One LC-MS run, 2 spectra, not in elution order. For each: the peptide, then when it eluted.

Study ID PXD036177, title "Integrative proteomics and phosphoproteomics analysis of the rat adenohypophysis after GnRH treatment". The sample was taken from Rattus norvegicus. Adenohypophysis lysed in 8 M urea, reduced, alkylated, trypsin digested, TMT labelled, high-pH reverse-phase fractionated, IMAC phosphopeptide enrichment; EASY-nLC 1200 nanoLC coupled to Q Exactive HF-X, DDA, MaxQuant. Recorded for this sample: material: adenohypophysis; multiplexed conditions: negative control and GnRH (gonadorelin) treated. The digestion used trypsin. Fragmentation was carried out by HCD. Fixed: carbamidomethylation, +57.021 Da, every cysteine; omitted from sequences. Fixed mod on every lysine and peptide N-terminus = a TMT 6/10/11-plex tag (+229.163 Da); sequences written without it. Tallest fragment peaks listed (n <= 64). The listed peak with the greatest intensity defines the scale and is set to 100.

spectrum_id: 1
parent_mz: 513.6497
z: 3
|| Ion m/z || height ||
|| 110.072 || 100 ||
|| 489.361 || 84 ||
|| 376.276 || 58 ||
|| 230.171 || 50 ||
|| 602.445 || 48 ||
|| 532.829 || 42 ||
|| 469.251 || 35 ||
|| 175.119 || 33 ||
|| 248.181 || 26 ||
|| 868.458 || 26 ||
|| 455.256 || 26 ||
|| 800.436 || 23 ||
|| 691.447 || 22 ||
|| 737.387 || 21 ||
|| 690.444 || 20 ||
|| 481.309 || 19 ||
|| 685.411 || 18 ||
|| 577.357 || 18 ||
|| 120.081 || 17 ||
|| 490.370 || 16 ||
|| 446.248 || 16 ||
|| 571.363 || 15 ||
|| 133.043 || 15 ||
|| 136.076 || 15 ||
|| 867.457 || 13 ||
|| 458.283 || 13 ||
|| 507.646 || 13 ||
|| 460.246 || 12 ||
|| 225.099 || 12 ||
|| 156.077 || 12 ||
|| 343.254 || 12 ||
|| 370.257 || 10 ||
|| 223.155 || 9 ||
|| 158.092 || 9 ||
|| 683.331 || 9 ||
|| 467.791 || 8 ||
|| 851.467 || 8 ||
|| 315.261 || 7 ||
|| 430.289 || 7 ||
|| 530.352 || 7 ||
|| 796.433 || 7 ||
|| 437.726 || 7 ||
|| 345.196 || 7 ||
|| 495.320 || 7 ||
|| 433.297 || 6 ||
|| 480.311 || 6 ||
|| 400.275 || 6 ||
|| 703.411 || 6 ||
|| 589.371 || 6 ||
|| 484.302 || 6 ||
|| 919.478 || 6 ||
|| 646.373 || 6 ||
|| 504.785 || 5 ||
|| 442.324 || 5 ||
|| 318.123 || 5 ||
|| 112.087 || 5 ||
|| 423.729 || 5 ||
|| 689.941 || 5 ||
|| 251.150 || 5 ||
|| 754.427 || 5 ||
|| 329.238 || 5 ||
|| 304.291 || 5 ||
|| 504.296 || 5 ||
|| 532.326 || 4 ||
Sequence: DLLNN(+0.98)HILK
Confidence: 95%
Alternative assignments: none
Peak labels: y1 (376.276), y2 (489.361), y3 (602.445), y4^2 (370.257), b1 (345.196), b2 (458.283), b3 (571.363), b4 (685.411), b5 (800.436), b6^2 (469.251), b6-18 (919.478), b6-18^2 (460.246), a2 (430.289), precursor-18^3 (507.646), int. HI-28 (223.155), int. HI (251.150), imm(H) (110.072), tag ion (230.171)
RT (min): 40.4

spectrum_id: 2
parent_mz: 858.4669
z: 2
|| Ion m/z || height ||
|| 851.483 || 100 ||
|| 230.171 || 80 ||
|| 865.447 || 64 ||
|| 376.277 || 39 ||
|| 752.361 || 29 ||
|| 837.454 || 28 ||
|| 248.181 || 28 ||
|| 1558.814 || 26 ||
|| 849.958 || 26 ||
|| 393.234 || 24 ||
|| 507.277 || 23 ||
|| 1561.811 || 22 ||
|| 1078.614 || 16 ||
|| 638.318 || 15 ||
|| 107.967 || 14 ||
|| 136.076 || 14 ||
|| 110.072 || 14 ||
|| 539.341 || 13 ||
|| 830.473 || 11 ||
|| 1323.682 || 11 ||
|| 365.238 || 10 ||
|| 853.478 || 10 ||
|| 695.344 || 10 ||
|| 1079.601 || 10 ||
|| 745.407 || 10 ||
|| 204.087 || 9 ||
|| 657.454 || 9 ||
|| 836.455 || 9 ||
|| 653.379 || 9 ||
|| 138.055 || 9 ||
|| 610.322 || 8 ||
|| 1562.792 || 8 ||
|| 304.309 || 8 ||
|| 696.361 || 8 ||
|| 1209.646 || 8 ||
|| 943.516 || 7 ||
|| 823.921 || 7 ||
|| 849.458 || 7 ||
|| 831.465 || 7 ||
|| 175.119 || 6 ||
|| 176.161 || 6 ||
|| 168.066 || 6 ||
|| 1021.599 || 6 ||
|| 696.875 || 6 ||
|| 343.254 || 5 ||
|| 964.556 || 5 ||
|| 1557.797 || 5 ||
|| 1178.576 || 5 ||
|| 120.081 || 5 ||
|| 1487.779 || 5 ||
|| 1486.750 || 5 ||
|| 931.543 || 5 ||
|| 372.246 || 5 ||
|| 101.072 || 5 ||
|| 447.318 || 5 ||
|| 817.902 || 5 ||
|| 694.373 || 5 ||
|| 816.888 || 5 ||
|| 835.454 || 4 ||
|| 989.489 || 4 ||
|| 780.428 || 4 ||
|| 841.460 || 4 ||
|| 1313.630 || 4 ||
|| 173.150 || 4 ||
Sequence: YNMGGIPTNYK
Confidence: 99%
Alternative assignments: none
Peak labels: y1 (376.277), y2 (539.341), y3 (653.379), y5 (851.483), y6 (964.556), y7 (1021.599), y8 (1078.614), y9 (1209.646), y10 (1323.682), b1 (393.234), b2 (507.277), b3 (638.318), b4 (695.344), b5 (752.361), b6 (865.447), a1 (365.238), a3 (610.322), a6 (837.454), precursor-18^2 (849.458), precursor-17^2 (849.958), imm(Y) (136.076), tag ion (230.171)
RT (min): 38.8